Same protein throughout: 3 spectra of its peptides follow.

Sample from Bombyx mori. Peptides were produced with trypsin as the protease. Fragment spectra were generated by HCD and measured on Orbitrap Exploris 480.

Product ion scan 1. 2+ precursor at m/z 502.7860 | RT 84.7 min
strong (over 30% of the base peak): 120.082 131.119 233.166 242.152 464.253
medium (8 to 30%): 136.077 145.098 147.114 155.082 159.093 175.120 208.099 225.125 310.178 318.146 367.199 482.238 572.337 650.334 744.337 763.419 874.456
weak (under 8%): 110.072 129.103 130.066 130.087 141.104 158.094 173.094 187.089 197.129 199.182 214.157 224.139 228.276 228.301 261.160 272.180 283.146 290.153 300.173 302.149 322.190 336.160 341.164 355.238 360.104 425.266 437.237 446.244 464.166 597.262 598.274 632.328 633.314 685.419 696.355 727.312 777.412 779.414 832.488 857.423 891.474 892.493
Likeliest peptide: LQIWPGYK
Estimated confidence: 0.99
Annotated peaks:
129.103 → y1-H2O
130.087 → y1-NH3
136.077 → Y immonium
147.114 → y1
155.082 → int. PG
159.093 → W immonium
214.157 → a2
224.139 → b2-H2O
225.125 → b2-NH3
242.152 → b2
272.180 → int. IW-CO
300.173 → int. IW
310.178 → y2
318.146 → int. PGY
341.164 → int. WPG
355.238 → b3
367.199 → y3
446.244 → y7²⁺
464.253 → y4
633.314 → y5-NH3
650.334 → y5
763.419 → y6
874.456 → y7-NH3
891.474 → y7
Looks chimeric with: TAFLFHLR [z=2] - b2 173.094, y1 175.120, y3 425.266, y4 572.337, y5 685.419, y6 832.488

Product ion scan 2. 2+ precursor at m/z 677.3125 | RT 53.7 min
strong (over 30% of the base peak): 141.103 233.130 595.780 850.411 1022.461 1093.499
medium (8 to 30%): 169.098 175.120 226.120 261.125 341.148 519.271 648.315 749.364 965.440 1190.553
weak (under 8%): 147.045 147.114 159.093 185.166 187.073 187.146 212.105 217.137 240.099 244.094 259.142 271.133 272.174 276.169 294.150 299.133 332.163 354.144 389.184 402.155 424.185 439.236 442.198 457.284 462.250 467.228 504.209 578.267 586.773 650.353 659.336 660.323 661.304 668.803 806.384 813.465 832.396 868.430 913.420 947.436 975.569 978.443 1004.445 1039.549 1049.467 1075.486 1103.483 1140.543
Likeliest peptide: YPAGDTTEGWTR
Estimated confidence: 0.99
Annotated peaks:
141.103 → int. PA-CO
159.093 → W immonium
169.098 → int. PA
175.120 → y1
187.073 → int. EG
226.120 → int. PAG
233.130 → a2
244.094 → int. AGD
259.142 → y2-NH3
261.125 → b2
276.169 → y2
332.163 → b3
341.148 → int. PAGD
389.184 → b4
442.198 → int. PAGDT
462.250 → y3
504.209 → b5
519.271 → y4
586.773 → y11-H2O²⁺
595.780 → y11²⁺
648.315 → y5
668.803 → precursor-NH3²⁺
749.364 → y6
832.396 → y7-H2O
850.411 → y7
947.436 → y8-H2O
965.440 → y8
1004.445 → y9-H2O
1022.461 → y9
1075.486 → y10-H2O
1093.499 → y10
1190.553 → y11

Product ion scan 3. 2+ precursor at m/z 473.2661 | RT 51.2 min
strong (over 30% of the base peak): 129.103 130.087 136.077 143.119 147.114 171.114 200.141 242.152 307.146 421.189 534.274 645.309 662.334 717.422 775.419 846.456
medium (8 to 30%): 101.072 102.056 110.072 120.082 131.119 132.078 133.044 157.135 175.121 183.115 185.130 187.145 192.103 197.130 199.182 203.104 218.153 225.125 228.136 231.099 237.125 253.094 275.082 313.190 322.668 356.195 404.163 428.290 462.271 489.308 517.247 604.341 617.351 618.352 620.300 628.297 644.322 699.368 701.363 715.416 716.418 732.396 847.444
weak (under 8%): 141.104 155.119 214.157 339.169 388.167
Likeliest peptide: VAIQINC(cam)K
Estimated confidence: 0.99
Annotated peaks:
101.072 → Q immonium
129.103 → y1-H2O
130.087 → y1-NH3
133.044 → C(cam) immonium
143.119 → a2
147.114 → y1
157.135 → int. AI-CO
171.114 → b2
185.130 → int. AI
200.141 → int. IN-CO
214.157 → int. IQ-CO
228.136 → int. IN
242.152 → int. IQ
275.082 → int. NC(cam)
307.146 → y2
313.190 → int. AIQ
356.195 → int. QIN
388.167 → int. INC(cam)
404.163 → y3-NH3
421.189 → y3
517.247 → y4-NH3
534.274 → y4
645.309 → y5-NH3
662.334 → y5
775.419 → y6
846.456 → y7

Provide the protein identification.
Piwi-like protein Siwi (Siwi, A8D8P8).

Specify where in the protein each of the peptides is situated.
LQIWPGYK (285-292), YPAGDTTEGWTR (506-517), VAIQINCK (642-649).

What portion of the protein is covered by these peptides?
Together they cover 28 out of 899 residues (3%).